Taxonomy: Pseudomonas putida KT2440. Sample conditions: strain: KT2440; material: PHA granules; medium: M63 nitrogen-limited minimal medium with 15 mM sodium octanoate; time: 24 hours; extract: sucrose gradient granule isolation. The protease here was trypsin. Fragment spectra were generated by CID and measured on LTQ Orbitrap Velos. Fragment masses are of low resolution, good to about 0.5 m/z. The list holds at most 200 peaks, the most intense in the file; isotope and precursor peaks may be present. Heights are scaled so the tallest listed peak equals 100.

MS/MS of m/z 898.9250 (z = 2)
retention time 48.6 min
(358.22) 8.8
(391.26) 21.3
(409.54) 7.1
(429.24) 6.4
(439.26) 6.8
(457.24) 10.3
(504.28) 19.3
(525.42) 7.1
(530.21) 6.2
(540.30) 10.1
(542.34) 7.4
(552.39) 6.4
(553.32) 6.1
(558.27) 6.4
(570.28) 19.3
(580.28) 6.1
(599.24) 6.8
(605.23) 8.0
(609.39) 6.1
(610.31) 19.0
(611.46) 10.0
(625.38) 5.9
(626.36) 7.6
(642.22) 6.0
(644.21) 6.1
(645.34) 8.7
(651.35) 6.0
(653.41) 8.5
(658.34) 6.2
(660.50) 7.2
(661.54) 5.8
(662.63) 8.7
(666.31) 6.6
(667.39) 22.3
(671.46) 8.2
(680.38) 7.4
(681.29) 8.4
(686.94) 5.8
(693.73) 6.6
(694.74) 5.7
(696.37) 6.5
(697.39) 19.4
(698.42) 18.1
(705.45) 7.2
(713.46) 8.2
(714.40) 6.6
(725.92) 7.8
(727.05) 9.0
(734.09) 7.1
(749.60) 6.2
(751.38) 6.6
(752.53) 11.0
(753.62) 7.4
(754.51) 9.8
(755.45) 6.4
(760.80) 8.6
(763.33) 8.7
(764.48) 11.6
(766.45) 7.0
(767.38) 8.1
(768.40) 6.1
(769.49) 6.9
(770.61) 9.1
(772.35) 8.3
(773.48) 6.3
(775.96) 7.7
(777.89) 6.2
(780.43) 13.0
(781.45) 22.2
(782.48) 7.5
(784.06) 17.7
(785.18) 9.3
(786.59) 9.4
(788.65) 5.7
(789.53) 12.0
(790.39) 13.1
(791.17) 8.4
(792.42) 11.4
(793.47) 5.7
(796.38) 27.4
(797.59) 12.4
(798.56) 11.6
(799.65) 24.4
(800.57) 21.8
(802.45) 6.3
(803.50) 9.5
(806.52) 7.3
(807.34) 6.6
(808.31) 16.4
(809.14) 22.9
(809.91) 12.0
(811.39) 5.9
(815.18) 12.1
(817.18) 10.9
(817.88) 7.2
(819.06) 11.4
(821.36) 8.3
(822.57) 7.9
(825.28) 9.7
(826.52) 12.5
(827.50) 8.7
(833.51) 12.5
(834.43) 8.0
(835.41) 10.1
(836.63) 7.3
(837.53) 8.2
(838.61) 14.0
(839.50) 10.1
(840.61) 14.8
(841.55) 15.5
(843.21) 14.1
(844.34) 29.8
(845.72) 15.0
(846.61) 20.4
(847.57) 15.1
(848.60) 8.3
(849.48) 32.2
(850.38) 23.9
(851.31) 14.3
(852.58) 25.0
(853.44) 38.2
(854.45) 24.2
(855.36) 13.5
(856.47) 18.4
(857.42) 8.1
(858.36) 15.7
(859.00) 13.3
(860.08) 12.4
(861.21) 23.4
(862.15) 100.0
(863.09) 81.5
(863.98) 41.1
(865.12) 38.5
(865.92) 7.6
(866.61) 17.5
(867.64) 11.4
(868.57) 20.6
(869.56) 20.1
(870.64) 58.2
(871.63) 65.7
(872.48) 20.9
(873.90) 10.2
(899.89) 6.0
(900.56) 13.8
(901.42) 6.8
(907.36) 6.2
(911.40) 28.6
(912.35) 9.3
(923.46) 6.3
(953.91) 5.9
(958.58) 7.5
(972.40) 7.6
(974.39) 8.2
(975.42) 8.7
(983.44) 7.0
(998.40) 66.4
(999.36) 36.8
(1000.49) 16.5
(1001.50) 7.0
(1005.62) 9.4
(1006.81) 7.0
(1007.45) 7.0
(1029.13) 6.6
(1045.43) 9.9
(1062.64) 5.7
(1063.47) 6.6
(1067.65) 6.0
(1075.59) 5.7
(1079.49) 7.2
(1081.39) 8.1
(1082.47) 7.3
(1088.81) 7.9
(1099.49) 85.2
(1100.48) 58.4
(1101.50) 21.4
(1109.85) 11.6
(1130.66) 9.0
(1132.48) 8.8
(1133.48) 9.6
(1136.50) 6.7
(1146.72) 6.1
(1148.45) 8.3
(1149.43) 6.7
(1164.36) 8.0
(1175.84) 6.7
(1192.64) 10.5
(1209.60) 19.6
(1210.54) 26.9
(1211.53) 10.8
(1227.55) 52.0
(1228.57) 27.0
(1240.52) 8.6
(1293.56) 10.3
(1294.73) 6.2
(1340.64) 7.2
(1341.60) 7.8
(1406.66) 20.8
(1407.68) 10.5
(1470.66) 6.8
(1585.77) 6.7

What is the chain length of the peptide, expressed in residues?
Peptide length = 15 residues.

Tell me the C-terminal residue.
R = arginine.

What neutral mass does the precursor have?
The neutral mass is 1795.835 Da, from (m/z − 1.00728) × 2.

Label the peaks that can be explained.
391.26 [y3 +SER], 504.28 [y4 +L], 667.39 [y5 +Y], 796.38 [y6 +E], 911.40 [y7 +D], 998.40 [y8 +S], 1099.49 [y9 +T], 1227.55 [y10 +Q], 1340.64 [y11 +L], 457.24 [b4], 570.28 [b5 +L], 1001.50 [b9], 1293.56 [b11 +EY], 1406.66 [b12 +L], 1210.54 [y10-NH3], 439.26 [b4-H2O], 552.39 [b5-H2O], 680.38 [b6-H2O], 681.29 [b6-NH3], 781.45 [b7-H2O], 983.44 [b9-H2O], 429.24 [a4], 542.34 [a5], 912.35 [y7 isotope], 999.36 [y8 isotope], 1100.48 [y9 isotope], 1211.53 [y10-NH3 isotope], 1228.57 [y10 isotope], 1294.73 [b11 isotope], 1407.68 [b12 isotope]

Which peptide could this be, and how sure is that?
LVDELQTSDEYLSER 99%

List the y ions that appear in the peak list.
y3, y4, y5, y6, y7, y8, y9, y10 and y11.

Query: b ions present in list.
b4, b5, b9, b11 and b12.